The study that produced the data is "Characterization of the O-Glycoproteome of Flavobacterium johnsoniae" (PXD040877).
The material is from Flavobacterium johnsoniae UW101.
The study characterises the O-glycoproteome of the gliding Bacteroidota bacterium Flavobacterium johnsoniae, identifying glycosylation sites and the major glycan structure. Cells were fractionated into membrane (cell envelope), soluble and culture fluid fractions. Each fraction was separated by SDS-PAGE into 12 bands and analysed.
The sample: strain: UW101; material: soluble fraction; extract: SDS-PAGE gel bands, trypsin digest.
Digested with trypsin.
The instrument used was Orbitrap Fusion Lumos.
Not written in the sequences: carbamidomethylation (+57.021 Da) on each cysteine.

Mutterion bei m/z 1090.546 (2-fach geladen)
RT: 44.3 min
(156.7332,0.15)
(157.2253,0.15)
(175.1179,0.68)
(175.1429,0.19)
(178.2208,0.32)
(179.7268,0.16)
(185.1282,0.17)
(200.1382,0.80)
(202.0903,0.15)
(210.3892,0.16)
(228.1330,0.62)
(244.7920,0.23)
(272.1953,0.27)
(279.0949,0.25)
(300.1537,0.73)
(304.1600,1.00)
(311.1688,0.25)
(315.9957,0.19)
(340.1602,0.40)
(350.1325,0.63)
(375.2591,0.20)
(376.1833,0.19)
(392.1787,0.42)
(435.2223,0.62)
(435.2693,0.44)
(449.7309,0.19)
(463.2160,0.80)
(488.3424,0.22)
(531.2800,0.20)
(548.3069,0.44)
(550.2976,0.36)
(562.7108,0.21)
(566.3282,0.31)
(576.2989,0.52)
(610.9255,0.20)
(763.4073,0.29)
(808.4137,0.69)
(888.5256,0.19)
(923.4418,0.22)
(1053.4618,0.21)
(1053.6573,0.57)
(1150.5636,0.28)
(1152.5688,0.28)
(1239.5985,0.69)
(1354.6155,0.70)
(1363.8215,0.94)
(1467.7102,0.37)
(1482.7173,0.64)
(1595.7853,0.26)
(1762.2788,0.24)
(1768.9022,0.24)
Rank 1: AGVANATIGQFNIDYILDER - 0.90
Modified residues: none; Molecular formula: C96H150N26O32; Calculated mass: 2179.0909 Da; Cleavages seen: 8 of 19; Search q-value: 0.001; Source protein: RagB/SusD domain protein (Fjoh_4254, A5FC07); Position in protein: 470-489; Taxon: Flavobacterium johnsoniae; Observed mass: 2179.077 Da
Matched peaks:
304.1600: y2
200.1382: a3
808.4137: y6
175.1179: y1
1482.7173: y12
228.1330: b3
392.1787: internal IDY
1150.5636: y9
1595.7853: y13
923.4418: y7